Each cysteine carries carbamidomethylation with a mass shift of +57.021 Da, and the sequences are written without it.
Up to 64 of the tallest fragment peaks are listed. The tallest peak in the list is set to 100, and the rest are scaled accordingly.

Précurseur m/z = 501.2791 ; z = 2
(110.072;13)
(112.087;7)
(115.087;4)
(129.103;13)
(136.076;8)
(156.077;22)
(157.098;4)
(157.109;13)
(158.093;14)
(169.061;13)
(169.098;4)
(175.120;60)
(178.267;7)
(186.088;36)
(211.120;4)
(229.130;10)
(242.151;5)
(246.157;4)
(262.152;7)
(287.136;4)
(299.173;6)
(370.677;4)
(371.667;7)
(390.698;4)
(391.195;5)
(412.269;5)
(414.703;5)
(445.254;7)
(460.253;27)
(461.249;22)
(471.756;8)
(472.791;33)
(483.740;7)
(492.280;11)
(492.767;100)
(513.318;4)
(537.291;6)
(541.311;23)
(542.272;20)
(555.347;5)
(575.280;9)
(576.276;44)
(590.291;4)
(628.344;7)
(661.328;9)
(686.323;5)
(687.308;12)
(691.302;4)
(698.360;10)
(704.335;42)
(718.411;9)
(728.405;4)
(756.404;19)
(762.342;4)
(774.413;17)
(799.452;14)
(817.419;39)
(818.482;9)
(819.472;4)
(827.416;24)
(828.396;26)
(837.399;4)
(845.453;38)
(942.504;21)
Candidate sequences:
* RALAESQAR (almost certain)
Mods: none
Theoretical neutral mass: 1000.5414 Da
Error: +2.3 ppm
Explained intensity: 41%
Bonds covered: 8 of 8
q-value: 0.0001
From protein: Translation initiation factor IF-2 (infB, Q2KDZ5)
Location: 134-142
Protein's organism: Rhizobium etli
Neutral mass: 1000.544 Da
Order taken from the database: none
Fragment assignments: 112.087 is Imm-R-NH3 | 157.109 is y1-H2O | 158.093 is y1-NH3 | 175.120 is y1 | 211.120 is b2-NH3 | 229.130 is y2-NH3 | 246.157 is y2 | 262.152 is b5-H2O(2+) | 287.136 is y5-NH3(2+) | 412.269 is b4 | 461.249 is y4 | 492.280 is precursor-H2O(2+) | 492.767 is precursor-NH3(2+) | 513.318 is a5 | 541.311 is b5 | 590.291 is y5 | 628.344 is b6 | 661.328 is y6 | 728.405 is a7 | 756.404 is b7 | 774.413 is y7 | 845.453 is y8
Likely co-fragmented peptide: GQIQGQESR/2 at m/z 501.75, with 186.088 is b2 | 299.173 is b3 | 391.195 is y3 | 576.276 is y5 | 704.335 is y6 | 817.419 is y7

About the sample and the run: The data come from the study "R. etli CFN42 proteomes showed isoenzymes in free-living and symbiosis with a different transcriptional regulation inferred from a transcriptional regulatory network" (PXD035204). Organism(s): Rhizobium etli CFN 42. Experimental condition: strain: CFN42; material: free-living cells; setting: free-living culture; time: 6 h growth; medium: minimal medium with ammonium chloride and succinate. The sample was digested using trypsin. Recorded with HCD fragmentation (instrument: LTQ).